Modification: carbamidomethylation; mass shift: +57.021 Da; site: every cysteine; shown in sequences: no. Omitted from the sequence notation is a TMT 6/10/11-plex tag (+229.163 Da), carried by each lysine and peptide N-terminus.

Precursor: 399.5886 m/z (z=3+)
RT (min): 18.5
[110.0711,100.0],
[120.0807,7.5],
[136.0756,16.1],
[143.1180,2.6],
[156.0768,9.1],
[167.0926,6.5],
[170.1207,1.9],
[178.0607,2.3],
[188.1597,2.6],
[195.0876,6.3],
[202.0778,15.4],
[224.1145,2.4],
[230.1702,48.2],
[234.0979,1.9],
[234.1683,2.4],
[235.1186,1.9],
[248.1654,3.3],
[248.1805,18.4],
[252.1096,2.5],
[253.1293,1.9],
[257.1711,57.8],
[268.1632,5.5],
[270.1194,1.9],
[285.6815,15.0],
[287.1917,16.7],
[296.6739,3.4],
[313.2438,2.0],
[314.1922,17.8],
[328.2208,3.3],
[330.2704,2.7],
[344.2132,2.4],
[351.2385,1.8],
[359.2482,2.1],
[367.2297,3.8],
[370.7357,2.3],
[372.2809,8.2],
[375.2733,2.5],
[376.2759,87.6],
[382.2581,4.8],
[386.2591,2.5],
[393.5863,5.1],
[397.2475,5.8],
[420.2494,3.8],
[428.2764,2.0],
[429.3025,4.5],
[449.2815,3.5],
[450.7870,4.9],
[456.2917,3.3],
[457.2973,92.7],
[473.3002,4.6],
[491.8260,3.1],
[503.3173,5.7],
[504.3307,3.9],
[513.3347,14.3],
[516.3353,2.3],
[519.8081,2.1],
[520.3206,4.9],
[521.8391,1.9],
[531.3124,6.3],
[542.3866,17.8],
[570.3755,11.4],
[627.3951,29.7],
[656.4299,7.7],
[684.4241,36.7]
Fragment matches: 376.28 is y1, 513.33 is y2, 257.17 is y2(2+), 285.68 is y3(2+), 314.19 is y4(2+), 370.74 is y5(2+), 287.19 is b1, 457.30 is b3, 570.38 is b4, 684.42 is b6, 359.25 is y1-17, 372.28 is a2, 429.30 is a3, 542.39 is a4, 656.43 is a6, 393.59 is prec-18(3+), 167.09 is internal-GH-28, 195.09 is internal-GH, 252.11 is internal-GGH, 110.07 is Imm-H, 230.17 is tag ion
Sequence: GLGIGGHK
Confidence: very high
Other contenders: none found
Modifications: only the fixed ones
Theoretical neutral mass: 1195.7443 Da
Precursor neutral mass: 1195.744 Da
Residues the ladder does not order: L2-G3

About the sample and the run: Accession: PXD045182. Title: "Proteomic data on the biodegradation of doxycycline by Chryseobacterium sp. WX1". Sample from Chryseobacterium sp. P567. Experimental condition: strain: WX1; material: cells; time: 24 h; medium: doxycycline degradation medium. Proteins were subjected to digestion with trypsin. Instrument used: Orbitrap Exploris 480. Fragmentation used: HCD.